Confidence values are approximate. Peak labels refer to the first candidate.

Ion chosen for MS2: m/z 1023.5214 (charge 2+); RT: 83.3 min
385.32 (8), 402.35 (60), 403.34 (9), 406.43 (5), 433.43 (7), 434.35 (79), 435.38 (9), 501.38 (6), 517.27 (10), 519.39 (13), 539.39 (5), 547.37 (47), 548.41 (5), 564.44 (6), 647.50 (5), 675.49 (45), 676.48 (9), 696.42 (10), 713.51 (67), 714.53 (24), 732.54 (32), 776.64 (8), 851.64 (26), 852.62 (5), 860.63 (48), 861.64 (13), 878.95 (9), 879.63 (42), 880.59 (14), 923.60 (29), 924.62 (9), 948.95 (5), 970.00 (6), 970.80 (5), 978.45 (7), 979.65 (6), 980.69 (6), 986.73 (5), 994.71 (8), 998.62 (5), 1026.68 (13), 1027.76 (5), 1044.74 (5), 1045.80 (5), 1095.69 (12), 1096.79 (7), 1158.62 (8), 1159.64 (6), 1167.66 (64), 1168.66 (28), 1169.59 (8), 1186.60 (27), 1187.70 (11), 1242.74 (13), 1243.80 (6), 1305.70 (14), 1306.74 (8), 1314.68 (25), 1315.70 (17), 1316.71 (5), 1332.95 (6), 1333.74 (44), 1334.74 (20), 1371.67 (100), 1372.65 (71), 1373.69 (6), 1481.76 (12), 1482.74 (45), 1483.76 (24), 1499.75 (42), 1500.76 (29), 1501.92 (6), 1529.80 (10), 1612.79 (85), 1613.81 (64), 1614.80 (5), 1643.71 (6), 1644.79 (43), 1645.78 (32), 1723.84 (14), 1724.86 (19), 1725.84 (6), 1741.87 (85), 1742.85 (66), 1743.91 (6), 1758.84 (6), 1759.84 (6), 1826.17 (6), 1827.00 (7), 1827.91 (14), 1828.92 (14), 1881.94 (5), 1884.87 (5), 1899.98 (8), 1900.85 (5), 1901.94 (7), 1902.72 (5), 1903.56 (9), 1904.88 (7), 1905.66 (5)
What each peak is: 1371.67 (y11); 1612.79 (y13); 1741.87 (b12-NH3); 434.35 (b1); 1372.65 (y11 isotope); 713.51 (y6); 1742.85 (b12-NH3 isotope); 1167.66 (y9); 1613.81 (y13 isotope); 402.35 (y3); 860.63 (y7); 547.37 (b2); 1482.74 (y12-NH3); 675.49 (b3); 1333.74 (b8); 1644.79 (b11); 1499.75 (y12); 879.63 (b5); 732.54 (b4); 1645.78 (b11 isotope); 1500.76 (y12 isotope); 1186.60 (b7); 851.64 (a5); 1314.68 (y10); 1483.76 (y12-NH3 isotope); 1334.74 (b8 isotope); 1305.70 (a8); 880.59 (b5 isotope); 519.39 (a2); 1026.68 (b6); 1481.76 (y12-H2O); 1187.70 (b7 isotope); 517.27 (y4); 1529.80 (b10); 696.42 (y6-NH3); 676.48 (b3 isotope); 435.38 (b1 isotope); 403.34 (y3 isotope); 385.32 (y3-NH3); 1758.84 (b12); 1759.84 (b12 isotope); 548.41 (b2 isotope); 647.50 (a3); 406.43 (a1); 1027.76 (b6 isotope); 998.62 (a6)
Interpretation: (itraq8)-EIQGFFC(cam)FPVDNLR
Match confidence: high
Modified residues: an iTRAQ 8-plex tag on the N-terminus and carbamidomethylation on C7 | Molecular formula: C87[13C]7H140N23[15N]O25S | Monoisotopic mass: 2045.0347 Da | Share of listed intensity explained: 76% | Source protein: Phosphoribosyl pyrophosphate synthase-associated protein 1 (Prpsap1, Q63468) | Residues: 139-152 | Measured neutral mass: 2045.028 Da | Residues whose order the peaks leave open: P9-V10, L13-R14

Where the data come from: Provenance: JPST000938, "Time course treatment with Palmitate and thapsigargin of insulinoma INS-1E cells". Sample source (organism): Rattus rattus. Sample conditions: material: INS-1E insulinoma cells; strain: INS-1E. Protease used: trypsin. The instrument in this experiment was LTQ Orbitrap Velos; ions were fragmented by CID. Fragment m/z values are accurate only to about 0.5.